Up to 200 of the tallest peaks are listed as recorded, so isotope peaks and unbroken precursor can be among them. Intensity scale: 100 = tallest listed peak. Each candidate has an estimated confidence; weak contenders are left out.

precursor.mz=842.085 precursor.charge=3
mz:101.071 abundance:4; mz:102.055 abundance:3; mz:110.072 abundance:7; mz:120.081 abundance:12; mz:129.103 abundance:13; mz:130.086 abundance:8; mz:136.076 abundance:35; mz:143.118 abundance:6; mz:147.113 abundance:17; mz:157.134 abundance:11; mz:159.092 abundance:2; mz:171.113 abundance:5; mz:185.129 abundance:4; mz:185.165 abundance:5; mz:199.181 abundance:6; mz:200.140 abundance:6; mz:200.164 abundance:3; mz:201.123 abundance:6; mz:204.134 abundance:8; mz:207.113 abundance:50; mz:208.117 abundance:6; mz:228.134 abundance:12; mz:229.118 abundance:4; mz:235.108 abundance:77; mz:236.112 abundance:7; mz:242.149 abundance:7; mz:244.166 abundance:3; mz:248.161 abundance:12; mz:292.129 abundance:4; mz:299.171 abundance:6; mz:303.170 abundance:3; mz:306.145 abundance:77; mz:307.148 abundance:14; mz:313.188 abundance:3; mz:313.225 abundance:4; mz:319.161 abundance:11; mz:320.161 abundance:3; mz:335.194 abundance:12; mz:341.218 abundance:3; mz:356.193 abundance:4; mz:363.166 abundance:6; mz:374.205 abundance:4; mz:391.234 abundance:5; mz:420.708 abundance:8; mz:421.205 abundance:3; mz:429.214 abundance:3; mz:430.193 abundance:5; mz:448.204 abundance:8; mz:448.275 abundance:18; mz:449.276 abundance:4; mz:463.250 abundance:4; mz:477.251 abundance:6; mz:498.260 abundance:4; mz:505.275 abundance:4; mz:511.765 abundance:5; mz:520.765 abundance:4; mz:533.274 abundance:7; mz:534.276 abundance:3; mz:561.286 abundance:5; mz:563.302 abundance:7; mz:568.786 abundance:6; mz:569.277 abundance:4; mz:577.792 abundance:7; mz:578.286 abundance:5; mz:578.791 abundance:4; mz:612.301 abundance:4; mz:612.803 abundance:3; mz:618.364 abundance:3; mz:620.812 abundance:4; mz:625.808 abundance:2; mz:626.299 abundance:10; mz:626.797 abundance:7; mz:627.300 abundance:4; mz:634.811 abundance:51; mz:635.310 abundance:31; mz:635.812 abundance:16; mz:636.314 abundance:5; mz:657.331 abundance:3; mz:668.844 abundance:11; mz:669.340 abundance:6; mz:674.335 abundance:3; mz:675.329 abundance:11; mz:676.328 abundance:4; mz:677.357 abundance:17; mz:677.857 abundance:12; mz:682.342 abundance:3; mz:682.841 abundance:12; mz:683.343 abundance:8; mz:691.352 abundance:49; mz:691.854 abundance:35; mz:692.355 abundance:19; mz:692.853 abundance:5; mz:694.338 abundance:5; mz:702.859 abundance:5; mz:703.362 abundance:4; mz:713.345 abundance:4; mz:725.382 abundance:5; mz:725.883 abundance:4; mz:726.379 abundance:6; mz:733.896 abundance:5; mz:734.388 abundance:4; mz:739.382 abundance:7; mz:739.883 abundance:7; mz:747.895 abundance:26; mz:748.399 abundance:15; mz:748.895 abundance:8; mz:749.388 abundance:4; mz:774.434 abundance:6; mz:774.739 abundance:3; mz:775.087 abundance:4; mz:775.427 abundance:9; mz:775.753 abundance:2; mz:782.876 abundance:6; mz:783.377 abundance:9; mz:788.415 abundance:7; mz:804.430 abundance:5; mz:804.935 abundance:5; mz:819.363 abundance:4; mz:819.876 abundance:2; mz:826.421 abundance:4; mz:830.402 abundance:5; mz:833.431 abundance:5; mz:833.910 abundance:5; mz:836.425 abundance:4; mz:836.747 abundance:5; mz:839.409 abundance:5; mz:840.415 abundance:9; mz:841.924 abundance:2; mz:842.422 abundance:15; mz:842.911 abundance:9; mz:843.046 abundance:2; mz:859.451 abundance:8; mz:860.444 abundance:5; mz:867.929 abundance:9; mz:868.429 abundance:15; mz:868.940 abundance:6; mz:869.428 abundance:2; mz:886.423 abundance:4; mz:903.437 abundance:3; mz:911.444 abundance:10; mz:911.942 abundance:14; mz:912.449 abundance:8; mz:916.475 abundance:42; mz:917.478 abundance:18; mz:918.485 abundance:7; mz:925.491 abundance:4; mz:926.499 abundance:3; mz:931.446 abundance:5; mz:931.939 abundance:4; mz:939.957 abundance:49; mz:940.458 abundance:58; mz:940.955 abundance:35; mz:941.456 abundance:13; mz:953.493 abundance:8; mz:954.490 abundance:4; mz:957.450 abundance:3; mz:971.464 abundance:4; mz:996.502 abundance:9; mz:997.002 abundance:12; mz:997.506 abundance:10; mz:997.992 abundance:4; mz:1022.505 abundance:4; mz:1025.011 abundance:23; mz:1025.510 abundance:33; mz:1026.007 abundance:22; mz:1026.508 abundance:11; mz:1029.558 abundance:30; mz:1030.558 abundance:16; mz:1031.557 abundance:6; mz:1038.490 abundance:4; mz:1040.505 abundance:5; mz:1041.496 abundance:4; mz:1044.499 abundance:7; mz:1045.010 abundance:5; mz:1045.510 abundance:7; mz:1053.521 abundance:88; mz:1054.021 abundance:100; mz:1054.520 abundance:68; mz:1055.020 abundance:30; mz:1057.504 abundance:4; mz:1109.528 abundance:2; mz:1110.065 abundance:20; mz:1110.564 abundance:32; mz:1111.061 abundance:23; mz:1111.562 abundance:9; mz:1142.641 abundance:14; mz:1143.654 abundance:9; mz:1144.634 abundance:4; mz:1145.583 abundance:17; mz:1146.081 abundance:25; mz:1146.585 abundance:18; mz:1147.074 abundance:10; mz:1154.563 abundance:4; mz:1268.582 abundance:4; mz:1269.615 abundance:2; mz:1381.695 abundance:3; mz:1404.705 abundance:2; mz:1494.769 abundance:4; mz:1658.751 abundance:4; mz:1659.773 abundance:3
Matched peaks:
y20²⁺ 13C	1054.021
y20²⁺	1053.521
b2	235.108
b3	306.145
y20²⁺ 13C2	1054.520
y17²⁺ 13C	940.458
a2	207.113
y17²⁺	939.957
immonium Y	136.076
y17²⁺ 13C2	940.955
y19²⁺ 13C	1025.510
y21²⁺ 13C	1110.564
y20²⁺ 13C3	1055.020
y22²⁺ 13C	1146.081
y19²⁺	1025.011
y21²⁺ 13C2	1111.061
y19²⁺ 13C2	1026.007
y21²⁺	1110.065
y22²⁺ 13C2	1146.585
y4	448.275
y22²⁺	1145.583
y1	147.113
y15²⁺ 13C	868.429
y16²⁺ 13C	911.942
b3 13C	307.148
y1-H2O	129.103
y17²⁺ 13C3	941.456
y3	335.194
y18²⁺ 13C	997.002
int(LGG)	228.134
y2	248.161
y19²⁺ 13C3	1026.508
int(AL-CO)	157.134
y16²⁺	911.444
y18²⁺ 13C2	997.506
y21²⁺ 13C3	1111.562
y15²⁺	867.929
y13²⁺ 13C	783.377
y18²⁺	996.502
y16²⁺ 13C2	912.449
y1-NH3	130.086
b2 13C	236.112
int(ALG)	242.149
b6	533.274
y5	563.302
y13²⁺	782.876
a2 13C	208.117
int(LS)	201.123
int(ALGG)	299.171
int(LG-CO)	143.118
y17-NH3²⁺	931.446
y14²⁺	839.409
int(LG)	171.113
y12²⁺	702.859
y14-H2O²⁺	830.402
y6	694.338
int(AL)	185.129
y17-NH3²⁺ 13C	931.939
y12²⁺ 13C	703.362
a6	505.275
precursor-NH3³⁺	836.425
int(DL)	229.118
y4 13C	449.276
immonium E	102.055
int(LGGL)	341.218
b6 13C	534.276
y12	1404.705
y3-H2O²⁺	159.092
Sequence: AYALGGLGSGIC(cam)PNRETLMDLSTK [90%]
Formula: C107H178N30O36S2 | Share of listed intensity explained: 56% | Bond coverage: 17 of 23 | Source protein: Carbamoyl-phosphate synthase [ammonia], mitochondrial (CPS1, P31327) | Protein positions: 589-612 | Taxon: Homo sapiens | Measured neutral mass: 2523.233 Da | Residues the ladder does not order: A1-Y2, P13-L18

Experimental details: Sample source (organism): Homo sapiens. The sample: method: Q Exactive, LC-MS/MS. Spectra were acquired by HCD fragmentation.